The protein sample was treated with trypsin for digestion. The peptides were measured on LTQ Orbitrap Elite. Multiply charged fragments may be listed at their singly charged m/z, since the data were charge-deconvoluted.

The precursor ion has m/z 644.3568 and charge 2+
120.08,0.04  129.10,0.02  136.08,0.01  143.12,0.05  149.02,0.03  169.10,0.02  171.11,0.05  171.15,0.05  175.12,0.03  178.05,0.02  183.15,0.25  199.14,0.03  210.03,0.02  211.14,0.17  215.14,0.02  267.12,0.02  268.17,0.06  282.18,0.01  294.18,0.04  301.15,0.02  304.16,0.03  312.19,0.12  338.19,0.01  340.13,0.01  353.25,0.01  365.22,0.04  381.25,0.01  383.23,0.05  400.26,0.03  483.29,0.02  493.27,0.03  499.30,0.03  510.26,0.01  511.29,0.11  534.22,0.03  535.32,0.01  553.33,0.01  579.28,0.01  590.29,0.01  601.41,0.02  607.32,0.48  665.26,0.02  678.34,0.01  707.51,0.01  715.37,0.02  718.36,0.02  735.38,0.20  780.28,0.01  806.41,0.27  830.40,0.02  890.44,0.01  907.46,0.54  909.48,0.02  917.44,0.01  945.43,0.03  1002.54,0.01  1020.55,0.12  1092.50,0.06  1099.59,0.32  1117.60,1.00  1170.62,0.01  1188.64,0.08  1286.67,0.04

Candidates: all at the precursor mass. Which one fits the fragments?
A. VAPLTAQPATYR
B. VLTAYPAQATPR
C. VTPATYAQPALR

The answer is A.

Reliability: 0.99
Peak annotations: [(1117.60, "y10"), (907.46, "y8"), (607.32, "y5"), (1099.59, "y10-18"), (806.41, "y7"), (183.15, "internal PL-28"), (735.38, "y6"), (211.14, "internal PL"), (1020.55, "y9"), (312.19, "internal PLT"), (511.29, "internal PLTAQ"), (1188.64, "y11"), (268.17, "b3"), (143.12, "a2"), (383.23, "internal APLT"), (171.11, "b2"), (294.18, "internal PLT-18"), (175.12, "y1"), (718.36, "y6-17"), (215.14, "internal LT"), (301.15, "internal TAQ"), (169.10, "internal AP"), (1170.62, "y11-18"), (535.32, "b6-18"), (381.25, "b4"), (282.18, "internal APL"), (553.33, "b6"), (1002.54, "y9-18"), (510.26, "y4"), (338.19, "y2"), (890.44, "y8-17"), (590.29, "y5-17"), (136.08, "Y immonium"), (353.25, "a4")]